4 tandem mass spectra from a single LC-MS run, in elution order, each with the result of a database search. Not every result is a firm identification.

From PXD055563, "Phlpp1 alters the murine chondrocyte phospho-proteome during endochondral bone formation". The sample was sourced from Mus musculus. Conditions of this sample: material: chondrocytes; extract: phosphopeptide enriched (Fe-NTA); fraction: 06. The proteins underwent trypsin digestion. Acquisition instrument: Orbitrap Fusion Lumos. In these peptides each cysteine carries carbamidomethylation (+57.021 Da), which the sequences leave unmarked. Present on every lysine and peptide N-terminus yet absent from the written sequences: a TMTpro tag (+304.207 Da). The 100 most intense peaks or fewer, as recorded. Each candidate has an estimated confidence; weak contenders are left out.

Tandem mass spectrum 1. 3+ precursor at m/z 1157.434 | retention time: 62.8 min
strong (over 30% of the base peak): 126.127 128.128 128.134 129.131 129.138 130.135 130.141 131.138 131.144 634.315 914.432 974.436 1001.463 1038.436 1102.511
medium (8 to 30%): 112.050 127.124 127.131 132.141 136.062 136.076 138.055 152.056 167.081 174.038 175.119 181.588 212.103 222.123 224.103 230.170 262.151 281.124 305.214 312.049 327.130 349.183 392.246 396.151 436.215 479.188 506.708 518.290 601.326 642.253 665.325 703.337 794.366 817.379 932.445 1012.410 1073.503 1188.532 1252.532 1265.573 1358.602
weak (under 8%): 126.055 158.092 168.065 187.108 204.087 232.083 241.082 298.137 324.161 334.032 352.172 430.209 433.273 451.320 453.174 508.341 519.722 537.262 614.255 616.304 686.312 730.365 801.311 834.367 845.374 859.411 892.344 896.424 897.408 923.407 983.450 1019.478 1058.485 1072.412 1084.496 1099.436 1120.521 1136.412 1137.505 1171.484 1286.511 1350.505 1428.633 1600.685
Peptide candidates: {"SGS(+79.97)M(+15.99)EEDVDTS(+79.97)PGGDYYTSPNS(+79.97)PTSSSR": "90%", "SGS(+79.97)M(+15.99)EEDVDT(+79.97)SPGGDYYTSPNS(+79.97)PTSSSR": "10%"}
Too few site-determining ions to place the modification firmly.
Modifications: phosphorylation on S3, oxidation on M4, phosphorylation on S11 and phosphorylation on S22
Explained intensity: 70%
Protein: Nuclear factor 1 C-type (Nfic, P70255)
Location: 284-311
Residues whose order the peaks leave open: G2-E5, E6-D7, V8-D9, T10-T18, P20-N21
Assignments, taking the likeliest candidate:
126.13  tag reporter
127.12  tag reporter
127.13  tag reporter
128.13  tag reporter
128.13  tag reporter
129.13  tag reporter
129.14  tag reporter
130.14  tag reporter
130.14  tag reporter
131.14  tag reporter
131.14  tag reporter
132.14  tag reporter
136.08  Y immonium
158.09  y1-NH3
175.12  y1
212.10  internal PN
262.15  y2
305.21  intact tag
327.13  internal PGGD
349.18  y3
352.17  y7-H3PO4^2+
392.25  b1
436.22  y4
506.71  y9^2+
518.29  b3-H3PO4
537.26  y5
616.30  y6-H2O
634.32  y6
665.33  b4-H3PO4
703.34  y7-H3PO4
794.37  b5-H3PO4
801.31  y7
817.38  y8-H3PO4
892.34  b5
914.43  y9-H3PO4
923.41  b6-H3PO4
1001.46  y10-H3PO4
1012.41  y9
1038.44  b7-H3PO4
1072.41  b7-CH4SO
1099.44  y10
1102.51  y11-H3PO4
1136.41  b7
1137.51  b8-H3PO4
1171.48  b8-CH4SO
1252.53  b9-H3PO4
1265.57  y12-H3PO4
1286.51  b9-CH4SO
1350.51  b9
1428.63  y13-H3PO4
1600.69  y15-H3PO4

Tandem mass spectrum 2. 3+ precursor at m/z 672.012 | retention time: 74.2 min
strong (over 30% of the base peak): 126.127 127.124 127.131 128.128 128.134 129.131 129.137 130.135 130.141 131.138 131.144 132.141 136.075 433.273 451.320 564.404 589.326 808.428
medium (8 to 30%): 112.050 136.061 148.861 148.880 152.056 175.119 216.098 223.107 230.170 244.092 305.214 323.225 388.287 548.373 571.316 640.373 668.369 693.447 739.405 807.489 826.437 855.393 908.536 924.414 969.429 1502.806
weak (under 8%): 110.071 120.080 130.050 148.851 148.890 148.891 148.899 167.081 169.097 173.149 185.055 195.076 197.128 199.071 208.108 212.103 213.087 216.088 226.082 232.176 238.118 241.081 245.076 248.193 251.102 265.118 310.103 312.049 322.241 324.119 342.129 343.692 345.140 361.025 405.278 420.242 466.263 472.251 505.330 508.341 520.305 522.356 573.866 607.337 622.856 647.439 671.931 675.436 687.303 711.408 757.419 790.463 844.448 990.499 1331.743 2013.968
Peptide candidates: {"QSS(+79.97)PASYTNELK via the M+1 peak": "99%"}
Modifications: phosphorylation on S3
Explained intensity: 62%
Protein: LIM domain and actin-binding protein 1 (Lima1, Q9ERG0)
Location: 281-292
Residues whose order the peaks leave open: P4-A5, S6-Y7
Assignments:
126.13  tag reporter
127.12  tag reporter
127.13  tag reporter
128.13  tag reporter
128.13  tag reporter
129.13  tag reporter
129.14  tag reporter
130.14  tag reporter
130.14  tag reporter
131.14  tag reporter
131.14  tag reporter
132.14  tag reporter
136.08  Y immonium
305.21  intact tag
345.14  internal TNE
405.28  a1
433.27  b1
451.32  y1
520.31  b2
564.40  y2
589.33  b3-H3PO4
675.44  y3-H2O
687.30  b3
693.45  y3
757.42  b5-H3PO4
790.46  y4-NH3
807.49  y4
844.45  b6-H3PO4
855.39  b5
908.54  y5
924.41  b6-H2O

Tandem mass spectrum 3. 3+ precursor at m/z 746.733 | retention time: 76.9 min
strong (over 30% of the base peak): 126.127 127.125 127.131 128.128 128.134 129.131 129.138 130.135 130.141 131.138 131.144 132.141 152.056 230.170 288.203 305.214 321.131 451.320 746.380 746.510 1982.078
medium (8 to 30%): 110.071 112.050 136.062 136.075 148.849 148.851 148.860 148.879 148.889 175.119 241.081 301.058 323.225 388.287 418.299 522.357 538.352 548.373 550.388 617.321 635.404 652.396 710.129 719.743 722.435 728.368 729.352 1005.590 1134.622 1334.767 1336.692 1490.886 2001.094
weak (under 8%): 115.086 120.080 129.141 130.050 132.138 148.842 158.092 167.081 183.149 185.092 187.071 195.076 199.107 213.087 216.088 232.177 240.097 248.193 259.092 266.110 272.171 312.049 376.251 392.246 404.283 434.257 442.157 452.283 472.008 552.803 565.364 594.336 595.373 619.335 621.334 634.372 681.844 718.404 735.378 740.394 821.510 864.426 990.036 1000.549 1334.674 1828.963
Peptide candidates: {"FLEQSRS(+79.97)PSVSPSK via the M+1 peak": "45%", "FLEQS(+79.97)RSPSVSPSK via the M+1 peak": "15%", "none of these": "40%"}
Too few site-determining ions to place the modification firmly.
Assignments, taking the likeliest candidate:
120.08  F immonium
126.13  tag reporter
127.13  tag reporter
127.13  tag reporter
128.13  tag reporter
128.13  tag reporter
129.13  tag reporter
129.14  tag reporter
129.14  tag reporter
130.14  tag reporter
130.14  tag reporter
131.14  tag reporter
131.14  tag reporter
132.14  tag reporter
132.14  tag reporter
305.21  intact tag
451.32  y1
452.28  b1
538.35  y2
565.36  b2
635.40  y3
722.44  y4
740.39  prec-H2O^3+
821.51  y5
1005.59  y7
1134.62  b7-H3PO4

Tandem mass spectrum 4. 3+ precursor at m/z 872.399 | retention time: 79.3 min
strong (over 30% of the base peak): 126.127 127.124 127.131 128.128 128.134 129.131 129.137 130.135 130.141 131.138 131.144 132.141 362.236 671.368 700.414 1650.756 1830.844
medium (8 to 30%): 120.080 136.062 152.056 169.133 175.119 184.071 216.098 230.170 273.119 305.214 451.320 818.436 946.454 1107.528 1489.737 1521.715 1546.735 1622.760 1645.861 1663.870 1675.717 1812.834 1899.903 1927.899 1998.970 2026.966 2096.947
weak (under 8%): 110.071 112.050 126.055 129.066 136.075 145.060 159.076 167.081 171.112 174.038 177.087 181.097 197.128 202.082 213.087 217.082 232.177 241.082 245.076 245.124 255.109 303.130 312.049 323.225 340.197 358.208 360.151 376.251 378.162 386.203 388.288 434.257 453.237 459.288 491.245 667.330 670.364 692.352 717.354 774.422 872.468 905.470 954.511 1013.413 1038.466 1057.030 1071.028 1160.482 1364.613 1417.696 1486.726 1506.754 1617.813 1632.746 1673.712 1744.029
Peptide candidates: {"GPPDFSSDEEREPT(+79.97)PVLGSGAS": "99%"}
Modifications: phosphorylation on T14
Explained intensity: 69%
Protein: Lamina-associated polypeptide 2, isoforms alpha/zeta (Tmpo, Q61033)
Location: 61-82
Peptide ends: one end was not made by the enzyme
Residues whose order the peaks leave open: P3-D4, S7-D8, E9-R11, P13-V16, G18-G20, A21-S22
Assignments:
120.08  F immonium
126.13  tag reporter
127.12  tag reporter
127.13  tag reporter
128.13  tag reporter
128.13  tag reporter
129.07  internal GA
129.13  tag reporter
129.14  tag reporter
130.14  tag reporter
130.14  tag reporter
131.14  tag reporter
131.14  tag reporter
132.14  tag reporter
145.06  internal GS
159.08  y2-H2O
169.13  internal PV-CO
171.11  internal LG
177.09  y2
184.07  internal GSG-H2O
197.13  internal PV
202.08  internal GSG
213.09  internal PD
216.10  y3-H2O
217.08  internal DE-CO
245.08  internal DE
273.12  internal GSGA
303.13  y4-H2O
305.21  intact tag
360.15  y5-H2O
362.24  b1
378.16  y5
459.29  b2
491.25  y6
671.37  b4
818.44  b5
905.47  b6
1107.53  b8
1521.72  b11
1622.76  a12
1632.75  b12-H2O
1650.76  b12
1830.84  b14-H3PO4
1927.90  b15-H3PO4
2026.97  b16-H3PO4